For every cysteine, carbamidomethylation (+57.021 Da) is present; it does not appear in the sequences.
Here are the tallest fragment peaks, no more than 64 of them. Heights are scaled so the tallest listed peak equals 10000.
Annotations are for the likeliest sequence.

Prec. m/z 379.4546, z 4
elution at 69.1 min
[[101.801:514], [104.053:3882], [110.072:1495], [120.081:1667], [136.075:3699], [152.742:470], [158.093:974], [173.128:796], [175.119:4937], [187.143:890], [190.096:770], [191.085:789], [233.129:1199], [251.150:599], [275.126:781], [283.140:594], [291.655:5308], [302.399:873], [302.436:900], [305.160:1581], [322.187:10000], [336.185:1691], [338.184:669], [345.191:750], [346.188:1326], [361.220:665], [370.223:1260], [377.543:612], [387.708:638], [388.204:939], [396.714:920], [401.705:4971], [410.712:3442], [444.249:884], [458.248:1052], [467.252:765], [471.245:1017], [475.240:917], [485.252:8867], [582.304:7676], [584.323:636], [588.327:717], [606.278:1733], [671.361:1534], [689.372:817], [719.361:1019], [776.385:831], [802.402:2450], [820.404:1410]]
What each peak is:
y1	175.119
y2	322.187
y3	485.252
y4	582.304
y4^2+	291.655
b5	606.278
b6	719.361
b7	820.404
b7^2+	410.712
b8^2+	467.252
y1-NH3	158.093
y2-NH3	305.160
y4-NH3^2+	283.140
b7-H2O	802.402
b7-H2O^2+	401.705
b8-H2O^2+	458.248
a2	191.085
int LH	251.150
int HH	275.126
int SLH	338.184
int SLHH	475.240
M immonium	104.053
H immonium	110.072
F immonium	120.081
Y immonium	136.075
Proposed sequence: MSLHHLTIPYFR
Certainty: 0.99
Other contenders: n/a
PTMs: none; Precursor mass error: +1.9 ppm; Explained intensity: 77%; Bond coverage: 7 of 11; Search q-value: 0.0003; Protein's organism: Homo sapiens; Observed mass: 1513.789 Da; Specificity: one end was not made by the enzyme; Order not shown by the fragments: M1-H5

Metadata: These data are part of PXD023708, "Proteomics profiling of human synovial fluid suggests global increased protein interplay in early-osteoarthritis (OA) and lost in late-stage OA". The sample is from Homo sapiens. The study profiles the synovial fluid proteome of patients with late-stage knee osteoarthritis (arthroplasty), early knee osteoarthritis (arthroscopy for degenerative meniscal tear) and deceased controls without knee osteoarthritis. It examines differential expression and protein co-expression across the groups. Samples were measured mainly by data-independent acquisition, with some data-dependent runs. Conditions of this sample: material: synovial fluid; clinical group: knee osteoarthritis. Proteolysis was carried out with trypsin. The mass spectrometer used was Q Exactive HF-X, with HCD as the fragmentation method.